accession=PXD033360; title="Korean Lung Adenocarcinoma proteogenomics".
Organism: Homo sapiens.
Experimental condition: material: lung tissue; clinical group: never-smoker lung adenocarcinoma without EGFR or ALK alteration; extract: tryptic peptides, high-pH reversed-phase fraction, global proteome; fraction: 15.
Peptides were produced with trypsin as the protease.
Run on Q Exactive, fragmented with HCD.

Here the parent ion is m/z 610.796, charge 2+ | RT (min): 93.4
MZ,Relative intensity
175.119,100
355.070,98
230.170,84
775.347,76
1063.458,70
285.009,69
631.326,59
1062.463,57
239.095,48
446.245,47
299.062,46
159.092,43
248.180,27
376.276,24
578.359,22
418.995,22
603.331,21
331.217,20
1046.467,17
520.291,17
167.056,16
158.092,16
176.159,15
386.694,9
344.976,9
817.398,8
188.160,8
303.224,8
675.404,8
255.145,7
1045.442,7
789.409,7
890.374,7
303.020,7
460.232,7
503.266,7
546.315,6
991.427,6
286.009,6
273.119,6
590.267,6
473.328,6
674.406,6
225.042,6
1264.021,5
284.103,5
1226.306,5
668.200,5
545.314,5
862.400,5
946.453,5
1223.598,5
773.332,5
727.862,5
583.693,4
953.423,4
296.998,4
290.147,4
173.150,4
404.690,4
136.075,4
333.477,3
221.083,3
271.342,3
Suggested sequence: (tmt)-TDGQWNDR
Posterior probability: 99%
Explained intensity: 43% | Neutral mass: 1219.577 Da | Specificity: one end was not made by the enzyme
What each peak is:
* 158.09 = y1-NH3
* 159.09 = immonium W
* 175.12 = y1
* 230.17 = cleaved tag
* 273.12 = y2-NH3
* 290.15 = y2
* 303.22 = a1
* 331.22 = b1
* 446.25 = b2
* 503.27 = b3
* 590.27 = y4
* 603.33 = a4
* 631.33 = b4
* 775.35 = y6
* 789.41 = a5
* 817.40 = b5
* 890.37 = y7
* 1046.47 = b7